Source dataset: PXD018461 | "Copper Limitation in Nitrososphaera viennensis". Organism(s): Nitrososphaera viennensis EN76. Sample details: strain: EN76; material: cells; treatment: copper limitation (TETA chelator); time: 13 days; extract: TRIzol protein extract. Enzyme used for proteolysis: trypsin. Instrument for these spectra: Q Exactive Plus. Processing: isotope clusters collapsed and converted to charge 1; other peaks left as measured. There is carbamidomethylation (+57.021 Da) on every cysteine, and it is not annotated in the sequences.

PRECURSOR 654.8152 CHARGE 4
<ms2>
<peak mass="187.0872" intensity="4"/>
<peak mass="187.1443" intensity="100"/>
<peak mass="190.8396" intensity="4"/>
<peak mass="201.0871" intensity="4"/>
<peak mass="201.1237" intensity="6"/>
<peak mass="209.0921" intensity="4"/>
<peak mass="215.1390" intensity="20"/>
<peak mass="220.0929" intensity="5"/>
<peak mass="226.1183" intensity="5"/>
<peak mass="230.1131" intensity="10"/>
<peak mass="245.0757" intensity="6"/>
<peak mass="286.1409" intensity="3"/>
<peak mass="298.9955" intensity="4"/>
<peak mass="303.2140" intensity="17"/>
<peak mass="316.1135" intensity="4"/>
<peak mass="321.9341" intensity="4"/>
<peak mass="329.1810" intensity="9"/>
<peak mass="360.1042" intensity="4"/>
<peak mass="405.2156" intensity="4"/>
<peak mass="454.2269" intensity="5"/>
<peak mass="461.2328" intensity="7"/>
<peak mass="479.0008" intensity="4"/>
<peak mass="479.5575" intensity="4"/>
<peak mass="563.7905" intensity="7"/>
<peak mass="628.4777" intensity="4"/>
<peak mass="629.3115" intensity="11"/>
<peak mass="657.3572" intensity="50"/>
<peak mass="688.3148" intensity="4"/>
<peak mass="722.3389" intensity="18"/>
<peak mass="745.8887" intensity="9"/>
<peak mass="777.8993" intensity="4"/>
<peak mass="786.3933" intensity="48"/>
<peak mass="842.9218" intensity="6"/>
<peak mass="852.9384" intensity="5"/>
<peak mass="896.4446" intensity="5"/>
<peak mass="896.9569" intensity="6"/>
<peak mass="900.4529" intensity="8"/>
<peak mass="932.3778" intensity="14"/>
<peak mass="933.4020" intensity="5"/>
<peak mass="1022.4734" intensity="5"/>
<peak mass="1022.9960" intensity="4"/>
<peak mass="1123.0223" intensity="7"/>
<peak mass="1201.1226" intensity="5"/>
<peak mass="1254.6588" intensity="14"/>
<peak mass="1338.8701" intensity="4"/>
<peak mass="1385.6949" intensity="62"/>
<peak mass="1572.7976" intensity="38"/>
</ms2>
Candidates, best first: {"TLSAAEDEDIWMELQYFRDRK": "90%"}
Modifications: none
Calculated monoisotopic mass: 2615.2326 Da
Precursor error: -0.3 ppm
Cleavages seen: 9 of 20
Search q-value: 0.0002
From protein: DUF1428 domain-containing protein (NVIE_014490, A0A060HK66)
Residues: 75-95
Precursor neutral mass: 2615.232 Da
Marked peaks: 187.1443 is a(2) | 1385.6949 is y(10) | 786.3933 is y(11)^2 | 215.1390 is b(2) | 303.2140 is y(2) | 932.3778 is b(9) | 1254.6588 is y(9) | 230.1131 is int(SAA) | 900.4529 is y(13)^2 | 201.1237 is int(LS) | 245.0757 is int(ED) | 1022.4734 is y(15)^2 | 688.3148 is b(7) | 405.2156 is int(LQY) | 201.0871 is int(AE) | 360.1042 is int(DED) | 316.1135 is int(AED)